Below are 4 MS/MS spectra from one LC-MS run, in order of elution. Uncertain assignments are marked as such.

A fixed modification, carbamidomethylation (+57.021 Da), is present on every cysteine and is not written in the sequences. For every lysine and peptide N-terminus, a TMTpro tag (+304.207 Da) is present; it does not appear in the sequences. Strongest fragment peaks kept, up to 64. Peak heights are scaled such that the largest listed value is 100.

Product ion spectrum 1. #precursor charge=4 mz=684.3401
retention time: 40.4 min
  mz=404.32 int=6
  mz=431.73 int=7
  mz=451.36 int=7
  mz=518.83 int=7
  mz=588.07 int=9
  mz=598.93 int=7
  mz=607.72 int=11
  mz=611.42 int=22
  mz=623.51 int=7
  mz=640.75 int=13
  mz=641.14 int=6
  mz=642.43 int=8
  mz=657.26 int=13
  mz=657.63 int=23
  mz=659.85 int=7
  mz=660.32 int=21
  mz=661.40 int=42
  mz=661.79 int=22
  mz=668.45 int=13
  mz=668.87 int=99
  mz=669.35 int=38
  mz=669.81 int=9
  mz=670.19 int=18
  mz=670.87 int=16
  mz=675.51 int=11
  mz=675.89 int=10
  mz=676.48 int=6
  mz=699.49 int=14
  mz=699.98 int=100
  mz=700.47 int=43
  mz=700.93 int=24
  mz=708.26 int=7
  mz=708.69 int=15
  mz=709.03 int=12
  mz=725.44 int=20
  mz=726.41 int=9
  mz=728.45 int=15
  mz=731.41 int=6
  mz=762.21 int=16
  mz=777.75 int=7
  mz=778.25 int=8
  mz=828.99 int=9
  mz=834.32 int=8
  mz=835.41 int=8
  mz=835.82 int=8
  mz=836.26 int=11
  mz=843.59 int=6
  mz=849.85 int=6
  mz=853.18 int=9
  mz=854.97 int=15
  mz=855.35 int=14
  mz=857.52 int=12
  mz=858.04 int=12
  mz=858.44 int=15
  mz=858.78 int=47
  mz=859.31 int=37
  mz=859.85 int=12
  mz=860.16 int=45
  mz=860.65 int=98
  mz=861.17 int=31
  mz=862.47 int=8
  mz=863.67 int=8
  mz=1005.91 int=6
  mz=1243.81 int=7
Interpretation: VKAECSDGPCCHNCK, probability 99%
Peak assignments:
  mz=404.32 int=6 b1
  mz=431.73 int=7 y4 2+
  mz=451.36 int=7 y1
  mz=518.83 int=7 b4 2+
  mz=588.07 int=9 ?
  mz=598.93 int=7 b5 2+
  mz=607.72 int=11 ?
  mz=611.42 int=22 y2
  mz=623.51 int=7 ?
  mz=640.75 int=13 y7 2+
  mz=641.14 int=6 ?
  mz=642.43 int=8 b6 2+
  mz=657.26 int=13 ?
  mz=657.63 int=23 ?
  mz=659.85 int=7 y8-H2O 2+
  mz=660.32 int=21 ?
  mz=661.40 int=42 ?
  mz=661.79 int=22 ?
  mz=668.45 int=13 ?
  mz=668.87 int=99 y8 2+
  mz=669.35 int=38 ?
  mz=669.81 int=9 ?
  mz=670.19 int=18 ?
  mz=670.87 int=16 b12 3+
  mz=675.51 int=11 ?
  mz=675.89 int=10 ?
  mz=676.48 int=6 ?
  mz=699.49 int=14 ?
  mz=699.98 int=100 b7 2+
  mz=700.47 int=43 ?
  mz=700.93 int=24 ?
  mz=708.26 int=7 ?
  mz=708.69 int=15 ?
  mz=709.03 int=12 ?
  mz=725.44 int=20 y3
  mz=726.41 int=9 ?
  mz=728.45 int=15 b8 2+
  mz=731.41 int=6 ?
  mz=762.21 int=16 b14 3+
  mz=777.75 int=7 y14 3+
  mz=778.25 int=8 ?
  mz=828.99 int=9 ?
  mz=834.32 int=8 ?
  mz=835.41 int=8 ?
  mz=835.82 int=8 ?
  mz=836.26 int=11 ?
  mz=843.59 int=6 ?
  mz=849.85 int=6 y11 2+
  mz=853.18 int=9 ?
  mz=854.97 int=15 ?
  mz=855.35 int=14 ?
  mz=857.52 int=12 ?
  mz=858.04 int=12 ?
  mz=858.44 int=15 ?
  mz=858.78 int=47 ?
  mz=859.31 int=37 ?
  mz=859.85 int=12 ?
  mz=860.16 int=45 ?
  mz=860.65 int=98 ?
  mz=861.17 int=31 ?
  mz=862.47 int=8 y4
  mz=863.67 int=8 ?
  mz=1005.91 int=6 ?
  mz=1243.81 int=7 ?

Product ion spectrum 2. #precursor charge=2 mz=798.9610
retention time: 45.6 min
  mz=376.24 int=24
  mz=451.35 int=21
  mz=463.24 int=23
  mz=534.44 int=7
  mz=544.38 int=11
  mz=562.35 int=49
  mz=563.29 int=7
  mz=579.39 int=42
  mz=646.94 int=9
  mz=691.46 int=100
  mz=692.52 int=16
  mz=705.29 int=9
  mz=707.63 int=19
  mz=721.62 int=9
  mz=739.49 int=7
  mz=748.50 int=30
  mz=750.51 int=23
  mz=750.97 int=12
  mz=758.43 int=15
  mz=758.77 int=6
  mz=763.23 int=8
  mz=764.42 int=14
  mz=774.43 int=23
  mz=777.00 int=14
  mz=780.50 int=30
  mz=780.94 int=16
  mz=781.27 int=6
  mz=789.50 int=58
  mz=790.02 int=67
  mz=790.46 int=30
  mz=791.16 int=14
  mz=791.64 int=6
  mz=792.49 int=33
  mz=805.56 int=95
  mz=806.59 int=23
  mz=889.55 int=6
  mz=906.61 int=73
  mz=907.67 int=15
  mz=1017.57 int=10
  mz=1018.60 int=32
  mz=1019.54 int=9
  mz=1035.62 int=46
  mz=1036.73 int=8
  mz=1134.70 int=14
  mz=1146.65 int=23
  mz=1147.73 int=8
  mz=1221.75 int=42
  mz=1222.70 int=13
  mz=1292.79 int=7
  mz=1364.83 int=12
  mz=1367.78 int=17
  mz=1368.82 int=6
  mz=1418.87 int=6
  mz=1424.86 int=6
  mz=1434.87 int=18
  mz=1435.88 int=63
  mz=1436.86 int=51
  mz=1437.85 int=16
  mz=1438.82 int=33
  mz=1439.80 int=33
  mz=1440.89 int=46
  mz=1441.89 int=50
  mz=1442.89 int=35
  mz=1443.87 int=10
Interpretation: ASVETPEQK, probability 99%
Peak assignments:
  mz=376.24 int=24 b1
  mz=451.35 int=21 y1
  mz=463.24 int=23 b2
  mz=534.44 int=7 a3
  mz=544.38 int=11 b3-H2O
  mz=562.35 int=49 b3
  mz=563.29 int=7 b3 iso1
  mz=579.39 int=42 y2
  mz=646.94 int=9 ?
  mz=691.46 int=100 b4
  mz=692.52 int=16 b4 iso1
  mz=705.29 int=9 ?
  mz=707.63 int=19 ?
  mz=721.62 int=9 ?
  mz=739.49 int=7 ?
  mz=748.50 int=30 ?
  mz=750.51 int=23 ?
  mz=750.97 int=12 ?
  mz=758.43 int=15 ?
  mz=758.77 int=6 ?
  mz=763.23 int=8 ?
  mz=764.42 int=14 ?
  mz=774.43 int=23 b5-H2O
  mz=777.00 int=14 ?
  mz=780.50 int=30 ?
  mz=780.94 int=16 ?
  mz=781.27 int=6 ?
  mz=789.50 int=58 ?
  mz=790.02 int=67 prec-H2O 2+
  mz=790.46 int=30 ?
  mz=791.16 int=14 ?
  mz=791.64 int=6 ?
  mz=792.49 int=33 b5
  mz=805.56 int=95 y4
  mz=806.59 int=23 y4 iso1
  mz=889.55 int=6 ?
  mz=906.61 int=73 y5
  mz=907.67 int=15 y5 iso1
  mz=1017.57 int=10 y6-H2O
  mz=1018.60 int=32 b7
  mz=1019.54 int=9 b7 iso1
  mz=1035.62 int=46 y6
  mz=1036.73 int=8 y6 iso1
  mz=1134.70 int=14 y7
  mz=1146.65 int=23 b8
  mz=1147.73 int=8 b8 iso1
  mz=1221.75 int=42 y8
  mz=1222.70 int=13 y8 iso1
  mz=1292.79 int=7 ?
  mz=1364.83 int=12 ?
  mz=1367.78 int=17 ?
  mz=1368.82 int=6 ?
  mz=1418.87 int=6 ?
  mz=1424.86 int=6 ?
  mz=1434.87 int=18 ?
  mz=1435.88 int=63 ?
  mz=1436.86 int=51 ?
  mz=1437.85 int=16 ?
  mz=1438.82 int=33 ?
  mz=1439.80 int=33 ?
  mz=1440.89 int=46 ?
  mz=1441.89 int=50 ?
  mz=1442.89 int=35 ?
  mz=1443.87 int=10 ?

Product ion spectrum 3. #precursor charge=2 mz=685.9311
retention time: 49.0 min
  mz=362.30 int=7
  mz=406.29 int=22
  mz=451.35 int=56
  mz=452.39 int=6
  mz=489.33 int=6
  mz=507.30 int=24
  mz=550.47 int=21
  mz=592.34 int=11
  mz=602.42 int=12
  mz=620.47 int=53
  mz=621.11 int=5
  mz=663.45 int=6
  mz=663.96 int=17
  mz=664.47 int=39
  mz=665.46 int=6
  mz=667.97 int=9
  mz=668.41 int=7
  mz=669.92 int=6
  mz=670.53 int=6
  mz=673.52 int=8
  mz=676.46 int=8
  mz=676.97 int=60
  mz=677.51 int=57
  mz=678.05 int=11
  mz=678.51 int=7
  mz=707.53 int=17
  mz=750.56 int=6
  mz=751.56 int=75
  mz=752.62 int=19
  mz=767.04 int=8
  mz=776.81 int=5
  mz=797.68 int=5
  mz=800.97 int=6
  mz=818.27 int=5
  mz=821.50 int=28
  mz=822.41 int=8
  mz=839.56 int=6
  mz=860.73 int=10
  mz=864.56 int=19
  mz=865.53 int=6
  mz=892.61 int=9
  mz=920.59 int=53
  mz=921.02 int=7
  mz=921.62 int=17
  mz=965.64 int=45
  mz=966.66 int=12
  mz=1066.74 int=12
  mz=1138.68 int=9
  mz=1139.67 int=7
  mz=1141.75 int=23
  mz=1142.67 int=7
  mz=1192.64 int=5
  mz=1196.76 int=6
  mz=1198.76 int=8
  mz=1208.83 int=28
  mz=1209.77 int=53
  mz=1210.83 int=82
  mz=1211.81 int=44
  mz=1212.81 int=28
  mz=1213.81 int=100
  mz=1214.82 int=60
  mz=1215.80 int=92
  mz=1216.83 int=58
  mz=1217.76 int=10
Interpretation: TTISNVK, probability 99%
Peak assignments:
  mz=362.30 int=7 ?
  mz=406.29 int=22 b1
  mz=451.35 int=56 y1
  mz=452.39 int=6 y1 iso1
  mz=489.33 int=6 b2-H2O
  mz=507.30 int=24 b2
  mz=550.47 int=21 y2
  mz=592.34 int=11 a3
  mz=602.42 int=12 b3-H2O
  mz=620.47 int=53 b3
  mz=621.11 int=5 ?
  mz=663.45 int=6 ?
  mz=663.96 int=17 ?
  mz=664.47 int=39 y3
  mz=665.46 int=6 y3 iso1
  mz=667.97 int=9 ?
  mz=668.41 int=7 ?
  mz=669.92 int=6 ?
  mz=670.53 int=6 ?
  mz=673.52 int=8 ?
  mz=676.46 int=8 ?
  mz=676.97 int=60 prec-H2O 2+
  mz=677.51 int=57 ?
  mz=678.05 int=11 ?
  mz=678.51 int=7 ?
  mz=707.53 int=17 b4
  mz=750.56 int=6 ?
  mz=751.56 int=75 y4
  mz=752.62 int=19 y4 iso1
  mz=767.04 int=8 ?
  mz=776.81 int=5 ?
  mz=797.68 int=5 ?
  mz=800.97 int=6 ?
  mz=818.27 int=5 ?
  mz=821.50 int=28 b5
  mz=822.41 int=8 b5 iso1
  mz=839.56 int=6 ?
  mz=860.73 int=10 ?
  mz=864.56 int=19 y5
  mz=865.53 int=6 y5 iso1
  mz=892.61 int=9 a6
  mz=920.59 int=53 b6
  mz=921.02 int=7 ?
  mz=921.62 int=17 ?
  mz=965.64 int=45 y6
  mz=966.66 int=12 y6 iso1
  mz=1066.74 int=12 ?
  mz=1138.68 int=9 ?
  mz=1139.67 int=7 ?
  mz=1141.75 int=23 ?
  mz=1142.67 int=7 ?
  mz=1192.64 int=5 ?
  mz=1196.76 int=6 ?
  mz=1198.76 int=8 ?
  mz=1208.83 int=28 ?
  mz=1209.77 int=53 ?
  mz=1210.83 int=82 ?
  mz=1211.81 int=44 ?
  mz=1212.81 int=28 ?
  mz=1213.81 int=100 ?
  mz=1214.82 int=60 ?
  mz=1215.80 int=92 ?
  mz=1216.83 int=58 ?
  mz=1217.76 int=10 ?

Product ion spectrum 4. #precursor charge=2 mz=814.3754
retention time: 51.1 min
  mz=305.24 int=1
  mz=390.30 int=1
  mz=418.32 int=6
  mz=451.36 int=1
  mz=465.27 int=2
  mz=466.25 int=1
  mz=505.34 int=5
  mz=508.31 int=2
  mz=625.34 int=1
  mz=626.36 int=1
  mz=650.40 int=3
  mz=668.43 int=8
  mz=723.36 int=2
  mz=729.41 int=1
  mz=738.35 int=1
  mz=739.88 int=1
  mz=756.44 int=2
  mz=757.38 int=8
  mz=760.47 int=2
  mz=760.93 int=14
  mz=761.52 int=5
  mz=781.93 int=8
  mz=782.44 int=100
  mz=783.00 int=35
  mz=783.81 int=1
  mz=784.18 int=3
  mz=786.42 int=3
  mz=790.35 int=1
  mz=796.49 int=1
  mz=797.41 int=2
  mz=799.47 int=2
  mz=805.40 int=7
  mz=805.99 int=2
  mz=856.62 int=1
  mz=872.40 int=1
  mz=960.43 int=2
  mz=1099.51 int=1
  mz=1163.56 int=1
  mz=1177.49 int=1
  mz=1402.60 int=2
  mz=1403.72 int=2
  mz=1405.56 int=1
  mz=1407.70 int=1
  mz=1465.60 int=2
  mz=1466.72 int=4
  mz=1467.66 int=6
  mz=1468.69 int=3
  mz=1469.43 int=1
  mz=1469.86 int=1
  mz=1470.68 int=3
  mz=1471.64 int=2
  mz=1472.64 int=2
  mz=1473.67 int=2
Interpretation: CCMGM[+15.9949]CGK, probability 80% / CCM[+15.9949]GMCGK, probability 10%
Peak assignments under the best match:
  mz=305.24 int=1 ?
  mz=390.30 int=1 ?
  mz=418.32 int=6 ?
  mz=451.36 int=1 ?
  mz=465.27 int=2 b1
  mz=466.25 int=1 ?
  mz=505.34 int=5 ?
  mz=508.31 int=2 ?
  mz=625.34 int=1 ?
  mz=626.36 int=1 ?
  mz=650.40 int=3 y3-H2O
  mz=668.43 int=8 y3
  mz=723.36 int=2 ?
  mz=729.41 int=1 ?
  mz=738.35 int=1 ?
  mz=739.88 int=1 ?
  mz=756.44 int=2 b3
  mz=757.38 int=8 ?
  mz=760.47 int=2 ?
  mz=760.93 int=14 ?
  mz=761.52 int=5 ?
  mz=781.93 int=8 ?
  mz=782.44 int=100 ?
  mz=783.00 int=35 ?
  mz=783.81 int=1 ?
  mz=784.18 int=3 ?
  mz=786.42 int=3 ?
  mz=790.35 int=1 ?
  mz=796.49 int=1 ?
  mz=797.41 int=2 y4-H2O
  mz=799.47 int=2 ?
  mz=805.40 int=7 prec-H2O 2+
  mz=805.99 int=2 ?
  mz=856.62 int=1 ?
  mz=872.40 int=1 ?
  mz=960.43 int=2 b5
  mz=1099.51 int=1 ?
  mz=1163.56 int=1 ?
  mz=1177.49 int=1 ?
  mz=1402.60 int=2 ?
  mz=1403.72 int=2 ?
  mz=1405.56 int=1 ?
  mz=1407.70 int=1 ?
  mz=1465.60 int=2 ?
  mz=1466.72 int=4 ?
  mz=1467.66 int=6 ?
  mz=1468.69 int=3 ?
  mz=1469.43 int=1 ?
  mz=1469.86 int=1 ?
  mz=1470.68 int=3 ?
  mz=1471.64 int=2 ?
  mz=1472.64 int=2 ?
  mz=1473.67 int=2 ?

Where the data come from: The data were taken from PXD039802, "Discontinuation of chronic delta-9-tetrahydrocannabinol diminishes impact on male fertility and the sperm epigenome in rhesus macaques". Source species: Macaca mulatta. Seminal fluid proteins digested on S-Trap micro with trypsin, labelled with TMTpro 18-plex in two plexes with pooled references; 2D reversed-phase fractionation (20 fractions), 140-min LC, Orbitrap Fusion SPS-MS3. Proteolysis was carried out with trypsin. The data come from Orbitrap Fusion. Low-resolution MS/MS; allow 0.5 m/z on fragment masses.